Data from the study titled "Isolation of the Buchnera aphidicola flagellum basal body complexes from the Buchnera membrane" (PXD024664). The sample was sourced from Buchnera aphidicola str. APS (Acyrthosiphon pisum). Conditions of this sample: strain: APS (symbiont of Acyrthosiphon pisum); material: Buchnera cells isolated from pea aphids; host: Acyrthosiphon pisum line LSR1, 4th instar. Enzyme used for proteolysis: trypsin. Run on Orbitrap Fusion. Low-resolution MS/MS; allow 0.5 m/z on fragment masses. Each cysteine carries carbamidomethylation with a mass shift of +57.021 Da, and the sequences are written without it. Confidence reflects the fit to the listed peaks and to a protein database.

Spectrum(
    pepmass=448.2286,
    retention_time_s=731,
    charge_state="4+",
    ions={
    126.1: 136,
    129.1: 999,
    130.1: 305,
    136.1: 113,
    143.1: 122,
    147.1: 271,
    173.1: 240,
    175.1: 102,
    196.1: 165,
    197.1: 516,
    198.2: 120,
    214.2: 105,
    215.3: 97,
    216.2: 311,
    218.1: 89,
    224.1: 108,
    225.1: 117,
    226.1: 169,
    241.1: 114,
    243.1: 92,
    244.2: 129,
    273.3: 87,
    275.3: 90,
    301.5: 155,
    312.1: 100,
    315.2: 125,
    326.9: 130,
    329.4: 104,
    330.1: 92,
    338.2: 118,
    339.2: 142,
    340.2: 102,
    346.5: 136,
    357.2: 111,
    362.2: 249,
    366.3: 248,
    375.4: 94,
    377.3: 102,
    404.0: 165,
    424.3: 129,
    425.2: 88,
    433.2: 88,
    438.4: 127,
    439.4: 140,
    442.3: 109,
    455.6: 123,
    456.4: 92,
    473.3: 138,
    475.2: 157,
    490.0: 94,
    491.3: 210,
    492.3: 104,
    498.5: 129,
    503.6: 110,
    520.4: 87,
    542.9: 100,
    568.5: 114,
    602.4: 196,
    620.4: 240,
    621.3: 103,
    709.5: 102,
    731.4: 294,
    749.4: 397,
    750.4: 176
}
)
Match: QLNENKNSIEEESKK
Chance of being right: 0.99
Other contenders: none close
Modified residues: none
Share of listed intensity explained: 35%
Order taken from the database: Q1-N7, S8-I9
What each peak is: 129.1 = y1-H2O, 749.4 = y6, 731.4 = y6-H2O, 147.1 = y1, 362.2 = y3, 620.4 = y5, 491.3 = y4, 750.4 = y6 isotope, 475.2 = y8++, 339.2 = b3-NH3, 338.2 = b3-H2O, 224.1 = b2-H2O, 214.2 = a2, 621.3 = y5 isotope, 275.3 = y2